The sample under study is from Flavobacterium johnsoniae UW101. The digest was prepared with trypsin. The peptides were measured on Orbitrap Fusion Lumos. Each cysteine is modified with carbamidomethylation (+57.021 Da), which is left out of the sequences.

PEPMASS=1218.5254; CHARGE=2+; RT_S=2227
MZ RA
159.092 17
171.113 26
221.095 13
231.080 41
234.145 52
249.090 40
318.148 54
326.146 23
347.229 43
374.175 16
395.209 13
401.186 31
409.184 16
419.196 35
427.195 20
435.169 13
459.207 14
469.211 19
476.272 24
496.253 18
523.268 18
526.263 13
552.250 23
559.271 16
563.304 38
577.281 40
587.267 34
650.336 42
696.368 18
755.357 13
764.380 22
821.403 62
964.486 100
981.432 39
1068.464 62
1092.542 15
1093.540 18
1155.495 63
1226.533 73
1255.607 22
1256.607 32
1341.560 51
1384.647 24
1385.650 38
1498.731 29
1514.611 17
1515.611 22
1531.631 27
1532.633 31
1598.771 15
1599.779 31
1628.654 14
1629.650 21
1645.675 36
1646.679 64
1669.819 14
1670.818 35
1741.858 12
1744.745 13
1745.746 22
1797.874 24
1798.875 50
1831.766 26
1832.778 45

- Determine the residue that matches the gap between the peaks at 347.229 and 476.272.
  Spacing 129.043 -> glutamate (E), residue mass 129.043.

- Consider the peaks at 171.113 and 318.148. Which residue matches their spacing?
  Taking the difference yields 147.035, in agreement with methionine (M) with oxidation, residue mass 147.035.

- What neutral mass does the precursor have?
  The neutral mass is 2435.036 Da, from (m/z − 1.00728) × 2.

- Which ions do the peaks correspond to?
  234.145 y2 +SK | 347.229 y3 +L | 476.272 y4 +E | 563.304 y5 +S | 650.336 y6 +S | 764.380 y7 +N | 821.403 y8 +G | 981.432 y9 +C | 1068.464 y10 +S | 1155.495 y11 +S | 1226.533 y12 +A | 1341.560 y13 +D | 1531.631 y14 +W[Trp->Kynurenin] | 1645.675 y15 +N | 1744.745 y16 +V | 1831.766 y17 +S | 171.113 b2 +GL | 318.148 b3 +M[Oxidation] | 419.196 b4 +T | 1514.611 y14-NH3 | 1628.654 y15-NH3 | 401.186 b4-H2O | 587.267 b5-H2O | 221.095 internal M[Oxidation]T-CO | 231.080 internal M[Oxidation]T-H2O | 249.090 internal M[Oxidation]T | 435.169 internal M[Oxidation]TW | 159.092 immonium W | 1515.611 y14-NH3 iso1 | 1532.633 y14 iso1 | 1629.650 y15-NH3 iso1 | 1646.679 y15 iso1 | 1745.746 y16 iso1 | 1832.778 y17 iso1

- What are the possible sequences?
  1. GLM[Oxidation]TWSVNW[Trp->Kynurenin]DASSCGNSSELSK, strong, 90%

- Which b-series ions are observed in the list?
  b2, b3 and b4.

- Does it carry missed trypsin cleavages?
  Missed sites: 0.

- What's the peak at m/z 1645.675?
  The peak at m/z 1645.675 belongs to y15, i.e. the last 15 residues (NWDASSCGNSSELSK), charge 1+.

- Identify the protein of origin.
  Chitinase ChiA (chiA, A5FB63), residues 1453 to 1474.